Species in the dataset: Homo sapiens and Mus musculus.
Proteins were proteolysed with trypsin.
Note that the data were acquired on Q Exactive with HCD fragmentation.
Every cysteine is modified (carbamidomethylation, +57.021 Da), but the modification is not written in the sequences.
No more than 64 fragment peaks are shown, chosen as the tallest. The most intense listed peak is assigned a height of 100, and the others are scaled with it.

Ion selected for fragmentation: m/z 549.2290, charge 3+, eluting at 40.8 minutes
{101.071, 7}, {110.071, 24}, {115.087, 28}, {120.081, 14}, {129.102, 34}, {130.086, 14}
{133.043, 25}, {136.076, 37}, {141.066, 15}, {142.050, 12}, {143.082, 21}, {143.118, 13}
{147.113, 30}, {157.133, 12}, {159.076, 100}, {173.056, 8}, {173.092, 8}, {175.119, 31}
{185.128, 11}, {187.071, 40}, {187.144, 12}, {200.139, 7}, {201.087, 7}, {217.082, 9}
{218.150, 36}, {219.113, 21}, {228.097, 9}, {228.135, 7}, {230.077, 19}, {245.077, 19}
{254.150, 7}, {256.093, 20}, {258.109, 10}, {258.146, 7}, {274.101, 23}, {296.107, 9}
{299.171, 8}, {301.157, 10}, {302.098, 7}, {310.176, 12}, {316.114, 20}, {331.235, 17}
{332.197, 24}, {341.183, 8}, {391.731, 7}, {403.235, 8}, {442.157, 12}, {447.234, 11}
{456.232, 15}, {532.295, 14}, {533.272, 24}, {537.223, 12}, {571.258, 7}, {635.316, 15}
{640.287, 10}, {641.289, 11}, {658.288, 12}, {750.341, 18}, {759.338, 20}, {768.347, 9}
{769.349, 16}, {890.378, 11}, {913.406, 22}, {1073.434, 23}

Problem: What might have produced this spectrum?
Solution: N[Deamidated]ADGTICYDSTHYK
Reliability: highly likely

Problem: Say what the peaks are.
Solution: Imm-H 110.071; y1-H2O+ 129.102; y1-NH3+ 130.086; Imm-C(cam) 133.043; Imm-Y 136.076; y1+ 147.113; a2+ 159.076; b2+ 187.071; a3+ 274.101; b3+ 302.098; y2+ 310.176; b5-H2O+ 442.157; y3+ 447.234; y8++ 537.223; y5+ 635.316; y6+ 750.341; y7+ 913.406; y8+ 1073.434

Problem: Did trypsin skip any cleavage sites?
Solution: No missed cleavages.

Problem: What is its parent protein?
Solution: Aldo-keto reductase family 1 member A1 (AKR1A1, P14550, Homo sapiens), residues 128 to 141.